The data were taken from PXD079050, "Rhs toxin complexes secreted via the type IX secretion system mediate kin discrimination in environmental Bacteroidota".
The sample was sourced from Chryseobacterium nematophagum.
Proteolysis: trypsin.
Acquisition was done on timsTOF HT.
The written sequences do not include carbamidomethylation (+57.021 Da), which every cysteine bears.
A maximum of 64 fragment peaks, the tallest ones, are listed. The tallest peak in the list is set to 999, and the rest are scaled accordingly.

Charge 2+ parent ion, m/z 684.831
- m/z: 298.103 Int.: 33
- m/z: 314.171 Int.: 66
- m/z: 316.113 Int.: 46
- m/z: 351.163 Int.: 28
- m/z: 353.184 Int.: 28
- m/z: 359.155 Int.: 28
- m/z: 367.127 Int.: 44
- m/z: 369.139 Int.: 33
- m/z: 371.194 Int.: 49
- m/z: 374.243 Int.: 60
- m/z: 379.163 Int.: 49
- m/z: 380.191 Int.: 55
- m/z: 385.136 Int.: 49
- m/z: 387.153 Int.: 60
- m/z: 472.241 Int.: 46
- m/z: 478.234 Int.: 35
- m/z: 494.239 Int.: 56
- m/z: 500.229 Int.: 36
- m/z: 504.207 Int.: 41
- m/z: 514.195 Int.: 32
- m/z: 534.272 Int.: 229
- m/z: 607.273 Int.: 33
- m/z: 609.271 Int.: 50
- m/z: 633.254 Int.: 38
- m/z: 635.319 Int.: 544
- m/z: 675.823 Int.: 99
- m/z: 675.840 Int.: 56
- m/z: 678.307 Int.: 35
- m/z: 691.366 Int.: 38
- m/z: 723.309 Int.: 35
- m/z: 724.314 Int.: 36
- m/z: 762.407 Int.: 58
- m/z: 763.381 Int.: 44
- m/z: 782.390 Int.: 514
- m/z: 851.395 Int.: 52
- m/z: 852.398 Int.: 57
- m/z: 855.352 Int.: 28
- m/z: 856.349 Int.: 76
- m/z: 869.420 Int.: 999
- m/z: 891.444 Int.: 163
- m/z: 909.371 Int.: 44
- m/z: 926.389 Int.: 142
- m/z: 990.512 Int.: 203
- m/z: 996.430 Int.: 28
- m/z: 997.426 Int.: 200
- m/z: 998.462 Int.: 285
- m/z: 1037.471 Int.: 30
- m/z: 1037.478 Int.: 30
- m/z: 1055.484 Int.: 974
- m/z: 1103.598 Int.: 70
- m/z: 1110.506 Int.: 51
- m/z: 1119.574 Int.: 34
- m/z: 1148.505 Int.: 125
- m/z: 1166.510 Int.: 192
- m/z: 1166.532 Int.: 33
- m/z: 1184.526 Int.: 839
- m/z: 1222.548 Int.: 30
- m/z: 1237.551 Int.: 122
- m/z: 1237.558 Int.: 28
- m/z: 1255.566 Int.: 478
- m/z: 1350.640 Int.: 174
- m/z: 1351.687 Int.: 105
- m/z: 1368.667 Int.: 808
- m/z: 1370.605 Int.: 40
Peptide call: IAEGESFTCNIK (99%)
Mods: only the fixed ones; Bonds covered: 10 of 11; Source protein: T9SS C-terminal target domain-containing protein (D1632_17435, A0A3M7L7U5); Residues whose order the peaks leave open: N10-I11
Peak assignments:
374.243 y3+
534.272 y4+
635.319 y5+
782.390 y6+
869.420 y7+
998.462 y8+
1055.484 y9+
1184.526 y10+
1255.566 y11+
314.171 b3+
371.194 b4+
1222.548 b11+
852.398 y7-NH3+
1037.471 y9-H2O+
1166.510 y10-H2O+
1237.551 y11-H2O+
353.184 b4-H2O+
675.823 p-H2O++
298.103 int. EGE-H2O
316.113 int. EGE
387.153 int. AEGE
Probable second peptide in the scan: EHLVEATNTEVK (2+), giving b3+ 380.191, y6+ 691.366, y8+ 891.444, y9+ 990.512, y10+ 1103.598